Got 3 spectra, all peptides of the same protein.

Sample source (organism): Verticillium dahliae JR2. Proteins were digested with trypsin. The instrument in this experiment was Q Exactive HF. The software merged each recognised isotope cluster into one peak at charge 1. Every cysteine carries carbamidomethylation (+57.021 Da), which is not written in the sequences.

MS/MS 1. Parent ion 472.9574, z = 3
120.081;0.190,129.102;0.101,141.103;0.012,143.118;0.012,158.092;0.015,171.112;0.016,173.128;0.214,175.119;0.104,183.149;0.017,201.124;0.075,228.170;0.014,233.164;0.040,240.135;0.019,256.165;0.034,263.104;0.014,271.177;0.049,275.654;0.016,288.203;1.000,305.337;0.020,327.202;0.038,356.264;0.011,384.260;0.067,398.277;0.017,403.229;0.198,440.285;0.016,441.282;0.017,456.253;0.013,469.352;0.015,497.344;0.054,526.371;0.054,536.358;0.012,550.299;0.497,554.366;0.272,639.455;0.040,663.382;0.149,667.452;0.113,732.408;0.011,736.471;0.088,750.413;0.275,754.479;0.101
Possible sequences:
1. KVGVIGLSLFDLR (99%)
Annotation: y1 175.119 | y2 288.203 | y3 403.229 | y4 550.299 | y4(2+) 275.654 | y5 663.382 | y6 750.413 | b2 228.170 | b4 384.260 | b5 497.344 | b6 554.366 | b7 667.452 | b8 754.479 | y1-NH3 158.092 | y2-NH3 271.177 | y6-H2O 732.408 | b6-H2O 536.358 | b8-H2O 736.471 | a4 356.264 | a5 469.352 | a6 526.371 | a7 639.455 | internal IG-CO 143.118 | internal IG 171.112 | internal LS-CO 173.128 | internal LS 201.124 | internal VGV 256.165 | internal FD 263.104 | internal GVIG 327.202 | immonium F 120.081

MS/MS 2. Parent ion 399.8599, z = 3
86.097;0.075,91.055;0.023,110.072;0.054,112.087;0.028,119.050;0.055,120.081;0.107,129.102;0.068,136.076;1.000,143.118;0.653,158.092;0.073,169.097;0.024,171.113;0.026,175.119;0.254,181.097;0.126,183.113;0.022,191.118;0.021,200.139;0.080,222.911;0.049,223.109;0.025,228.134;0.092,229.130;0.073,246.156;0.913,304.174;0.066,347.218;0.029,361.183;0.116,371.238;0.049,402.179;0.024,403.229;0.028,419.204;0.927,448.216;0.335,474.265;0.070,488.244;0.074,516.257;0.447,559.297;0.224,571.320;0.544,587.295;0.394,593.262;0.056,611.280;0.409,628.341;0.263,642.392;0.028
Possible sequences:
1. RFDPAYSDAR (99%)
Annotation: y1 175.119 | y2 246.156 | y3 361.183 | y3(2+) 181.097 | y4 448.216 | y5 611.280 | b2 304.174 | b3 419.204 | b4 516.257 | b5 587.295 | y1-NH3 158.092 | y2-NH3 229.130 | y5-H2O 593.262 | b3-NH3 402.179 | a5 559.297 | internal PA 169.097 | immonium R-NH3 112.087 | immonium F 120.081 | immonium Y 136.076

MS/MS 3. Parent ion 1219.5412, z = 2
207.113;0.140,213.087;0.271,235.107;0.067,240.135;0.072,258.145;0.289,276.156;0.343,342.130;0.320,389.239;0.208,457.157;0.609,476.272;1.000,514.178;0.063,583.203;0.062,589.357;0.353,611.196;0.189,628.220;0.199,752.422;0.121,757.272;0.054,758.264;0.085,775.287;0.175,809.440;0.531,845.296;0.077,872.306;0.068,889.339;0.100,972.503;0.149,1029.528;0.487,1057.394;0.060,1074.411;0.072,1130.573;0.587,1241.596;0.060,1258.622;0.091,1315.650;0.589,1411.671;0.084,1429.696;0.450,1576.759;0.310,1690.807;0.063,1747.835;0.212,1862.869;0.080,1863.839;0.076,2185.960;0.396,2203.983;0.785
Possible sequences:
1. YAPDEDGNFNGQTGYGYISIEK (99%)
Annotation: y2 276.156 | y3 389.239 | y4 476.272 | y5 589.357 | y6 752.422 | y7 809.440 | y8 972.503 | y9 1029.528 | y10 1130.573 | y11 1258.622 | y12 1315.650 | y13 1429.696 | y14 1576.759 | y15 1690.807 | y16 1747.835 | y17 1862.869 | y20 2203.983 | b2 235.107 | y2-H2O 258.145 | y11-NH3 1241.596 | y20-H2O 2185.960 | b8-NH3 845.296 | a2 207.113 | internal PD 213.087 | internal PDE 342.130 | internal PDED 457.157 | internal PDEDG 514.178 | internal PDEDGN 628.220

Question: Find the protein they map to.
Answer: Gfo/Idh/MocA-like oxidoreductase N-terminal domain-containing protein (BJF96_g6071, A0A2J8C1F0).

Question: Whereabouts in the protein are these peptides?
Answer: KVGVIGLSLFDLR (30-42), RFDPAYSDAR (166-175), YAPDEDGNFNGQTGYGYISIEK (335-356).

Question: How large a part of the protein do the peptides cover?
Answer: Out of 417 residues, 45; that is 11%.